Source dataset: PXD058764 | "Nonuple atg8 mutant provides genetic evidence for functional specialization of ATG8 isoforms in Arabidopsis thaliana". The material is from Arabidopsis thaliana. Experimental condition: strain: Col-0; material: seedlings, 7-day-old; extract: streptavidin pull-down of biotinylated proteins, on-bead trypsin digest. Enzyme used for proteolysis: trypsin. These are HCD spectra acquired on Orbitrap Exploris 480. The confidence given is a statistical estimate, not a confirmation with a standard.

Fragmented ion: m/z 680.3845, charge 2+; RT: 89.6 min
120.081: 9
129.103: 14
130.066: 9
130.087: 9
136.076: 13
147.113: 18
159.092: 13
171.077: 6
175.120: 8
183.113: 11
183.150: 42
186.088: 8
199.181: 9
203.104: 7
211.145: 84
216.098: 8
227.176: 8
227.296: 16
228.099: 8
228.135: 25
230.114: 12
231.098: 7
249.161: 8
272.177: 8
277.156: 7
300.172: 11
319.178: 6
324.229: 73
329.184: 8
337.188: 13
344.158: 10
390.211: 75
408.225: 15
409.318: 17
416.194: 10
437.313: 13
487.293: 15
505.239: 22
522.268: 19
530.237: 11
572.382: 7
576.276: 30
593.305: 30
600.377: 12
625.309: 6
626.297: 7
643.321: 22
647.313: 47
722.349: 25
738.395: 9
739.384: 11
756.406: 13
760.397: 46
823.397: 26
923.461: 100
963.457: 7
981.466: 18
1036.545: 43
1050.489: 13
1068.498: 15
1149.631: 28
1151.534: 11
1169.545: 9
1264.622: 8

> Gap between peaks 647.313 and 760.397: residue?
The two peaks differ by 113.084; this matches leucine or isoleucine (L/I), residue mass 113.084.

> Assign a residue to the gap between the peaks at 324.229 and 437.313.
They sit 113.084 apart, and that matches leucine or isoleucine (L/I) (residue mass 113.084).

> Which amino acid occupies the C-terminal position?
Arginine, symbol R.

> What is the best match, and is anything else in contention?
LPLIYLAAN[Deamidated]SGAR
ID confidence: almost certain

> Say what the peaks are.
136.076 = imm. Y | 175.120 = y1 | 183.150 = a2 | 199.181 = int LI-CO | 211.145 = b2 | 216.098 = int SGA | 227.176 = int LI | 249.161 = int IY-CO | 277.156 = int IY | 324.229 = b3 | 390.211 = y4 | 409.318 = a4 | 437.313 = b4 | 487.293 = int PLIY | 505.239 = y5 | 572.382 = a5 | 576.276 = y6 | 600.377 = b5 | 647.313 = y7 | 760.397 = y8 | 923.461 = y9 | 1036.545 = y10 | 1149.631 = y11

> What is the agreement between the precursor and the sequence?
Using the theoretical m/z of 680.3852, one obtains an error of -1.0 ppm.